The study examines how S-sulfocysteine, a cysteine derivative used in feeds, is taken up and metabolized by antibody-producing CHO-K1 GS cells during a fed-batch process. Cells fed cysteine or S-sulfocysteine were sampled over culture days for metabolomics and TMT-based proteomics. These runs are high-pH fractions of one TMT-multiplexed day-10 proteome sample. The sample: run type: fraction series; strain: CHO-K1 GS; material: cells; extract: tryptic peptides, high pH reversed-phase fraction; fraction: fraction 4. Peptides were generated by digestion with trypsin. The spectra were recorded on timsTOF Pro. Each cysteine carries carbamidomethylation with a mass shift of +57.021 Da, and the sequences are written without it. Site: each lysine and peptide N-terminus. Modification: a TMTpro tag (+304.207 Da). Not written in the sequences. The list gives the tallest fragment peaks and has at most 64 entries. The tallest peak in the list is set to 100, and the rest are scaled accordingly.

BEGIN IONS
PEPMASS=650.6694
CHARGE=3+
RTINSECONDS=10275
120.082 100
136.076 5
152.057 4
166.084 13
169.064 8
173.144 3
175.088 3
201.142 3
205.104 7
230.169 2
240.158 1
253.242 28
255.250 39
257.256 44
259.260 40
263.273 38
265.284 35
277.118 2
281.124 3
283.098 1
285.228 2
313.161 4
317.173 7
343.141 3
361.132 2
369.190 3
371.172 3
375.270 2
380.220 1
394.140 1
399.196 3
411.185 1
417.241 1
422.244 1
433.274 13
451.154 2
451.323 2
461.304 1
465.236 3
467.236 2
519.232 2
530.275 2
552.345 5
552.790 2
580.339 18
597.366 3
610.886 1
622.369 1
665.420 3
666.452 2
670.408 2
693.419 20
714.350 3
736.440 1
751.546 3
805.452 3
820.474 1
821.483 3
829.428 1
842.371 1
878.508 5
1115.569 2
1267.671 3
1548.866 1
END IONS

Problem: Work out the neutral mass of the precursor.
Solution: From (m/z − 1.00728) × 3 we get 1948.986 Da.

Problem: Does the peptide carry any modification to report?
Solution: No modifications to list.

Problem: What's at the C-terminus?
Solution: F = phenylalanine.

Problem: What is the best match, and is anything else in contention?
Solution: QFLQGQNFFLQEF (prob. 99%)

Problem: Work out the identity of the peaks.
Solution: 166.084 [y1] | 433.274 [b1] | 580.339 [b2] | 693.419 [b3] | 821.483 [b4] | 878.508 [b5] | 1267.671 [b8] | 277.118 [y2-H2O] | 552.345 [a2] | 665.420 [a3] | 120.082 [imm F]

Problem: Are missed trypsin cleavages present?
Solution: No, none.

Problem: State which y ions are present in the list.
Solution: y1.

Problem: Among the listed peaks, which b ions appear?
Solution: b1, b2, b3, b4, b5 and b8.